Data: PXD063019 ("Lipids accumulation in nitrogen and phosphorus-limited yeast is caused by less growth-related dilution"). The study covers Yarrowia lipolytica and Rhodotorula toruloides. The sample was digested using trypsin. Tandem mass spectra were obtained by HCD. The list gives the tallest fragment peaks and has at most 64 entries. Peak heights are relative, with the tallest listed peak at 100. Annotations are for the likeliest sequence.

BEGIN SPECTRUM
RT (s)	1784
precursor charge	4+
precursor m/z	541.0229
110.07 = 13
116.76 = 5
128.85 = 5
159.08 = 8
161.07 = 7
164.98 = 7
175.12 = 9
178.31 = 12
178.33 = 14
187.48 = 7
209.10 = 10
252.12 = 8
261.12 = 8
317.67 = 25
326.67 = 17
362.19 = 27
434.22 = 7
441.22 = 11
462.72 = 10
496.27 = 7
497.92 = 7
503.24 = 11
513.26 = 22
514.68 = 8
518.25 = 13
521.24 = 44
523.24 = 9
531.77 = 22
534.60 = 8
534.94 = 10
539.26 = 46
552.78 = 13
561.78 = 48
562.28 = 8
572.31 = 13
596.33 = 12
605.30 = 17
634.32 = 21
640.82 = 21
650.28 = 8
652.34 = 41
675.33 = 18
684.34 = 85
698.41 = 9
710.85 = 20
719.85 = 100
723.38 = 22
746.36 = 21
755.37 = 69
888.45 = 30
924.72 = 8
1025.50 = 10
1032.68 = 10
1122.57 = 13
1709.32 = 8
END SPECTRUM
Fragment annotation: y16^2 at 719.85 | y15^2 at 684.34 | y17^2 at 755.37 | y12^2 at 561.78 | b6 at 539.26 | b6-H2O at 521.24 | b7 at 652.34 | y10 at 888.45 | b8^2 at 362.19 | b7-H2O^2 at 317.67 | b8 at 723.38 | y11^2 at 513.26 | b7-H2O at 634.32 | y17-H2O^2 at 746.36 | y14^2 at 640.82 | y16-H2O^2 at 710.85 | y15-H2O^2 at 675.33 | y13^2 at 605.30 | b7^2 at 326.67 | imm H at 110.07 | y12 at 1122.57 | y12-H2O^2 at 552.78 | y6 at 572.31 | b10^2 at 441.22 | b2 at 209.10 | y11 at 1025.50 | y1 at 175.12 | AS internal at 159.08 | b6-H2O^2 at 261.12 | b5-H2O at 434.22
Match: HAAATSLAASASPHGASTSGPVGR, probability 99%
Formula: C89H145N31O32
Matched intensity: 78%
Bond coverage: 12 of 23
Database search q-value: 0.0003
Order not fixed by the main ion series: H1-A2, A3-S6, G15-T18, S19-G23